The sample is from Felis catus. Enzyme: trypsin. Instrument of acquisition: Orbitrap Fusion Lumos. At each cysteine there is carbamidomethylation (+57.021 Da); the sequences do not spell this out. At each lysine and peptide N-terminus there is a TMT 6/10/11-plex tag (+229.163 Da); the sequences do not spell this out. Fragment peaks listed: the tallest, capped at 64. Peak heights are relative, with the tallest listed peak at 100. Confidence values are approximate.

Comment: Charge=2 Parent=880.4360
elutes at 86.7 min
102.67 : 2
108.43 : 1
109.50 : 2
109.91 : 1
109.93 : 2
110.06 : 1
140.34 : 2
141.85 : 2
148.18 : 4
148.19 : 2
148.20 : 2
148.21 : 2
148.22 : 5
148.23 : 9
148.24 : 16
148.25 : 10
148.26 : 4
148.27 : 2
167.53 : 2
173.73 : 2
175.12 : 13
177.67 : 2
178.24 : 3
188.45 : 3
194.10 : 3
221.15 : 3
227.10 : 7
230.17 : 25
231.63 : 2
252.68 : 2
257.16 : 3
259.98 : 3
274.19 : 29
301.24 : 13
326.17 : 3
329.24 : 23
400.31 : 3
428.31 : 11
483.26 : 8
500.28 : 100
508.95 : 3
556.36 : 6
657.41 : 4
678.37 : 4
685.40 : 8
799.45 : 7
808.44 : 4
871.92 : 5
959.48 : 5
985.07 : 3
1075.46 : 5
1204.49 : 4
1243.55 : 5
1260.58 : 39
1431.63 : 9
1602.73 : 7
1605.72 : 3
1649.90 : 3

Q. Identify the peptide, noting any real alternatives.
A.
1. VVQENCWDPEVR (high, 99%)

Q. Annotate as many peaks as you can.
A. y1 at 175.12, y2 at 274.19, y4 at 500.28, y8 at 1075.46, y9 at 1204.49, y11 at 1431.63, b1 at 329.24, b2 at 428.31, b3 at 556.36, b4 at 685.40, b5 at 799.45, b6 at 959.48, b8 at 1260.58, y2-NH3 at 257.16, y4-NH3 at 483.26, b8-NH3 at 1243.55, a1 at 301.24, a2 at 400.31, a4 at 657.41, precursor-NH3^2 at 871.92, internal PE at 227.10, internal PEV at 326.17, cleaved tag at 230.17

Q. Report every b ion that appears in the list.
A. b1, b2, b3, b4, b5, b6 and b8.

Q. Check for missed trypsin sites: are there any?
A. Zero missed sites.

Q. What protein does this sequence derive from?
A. 2-amino-3-carboxymuconate-6-semialdehyde decarboxylase (ACMSD, A0ABI7Y5Y0), residues 48 to 59.

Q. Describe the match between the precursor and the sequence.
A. That is an error of +0.7 ppm, since the calculated m/z is 880.4354.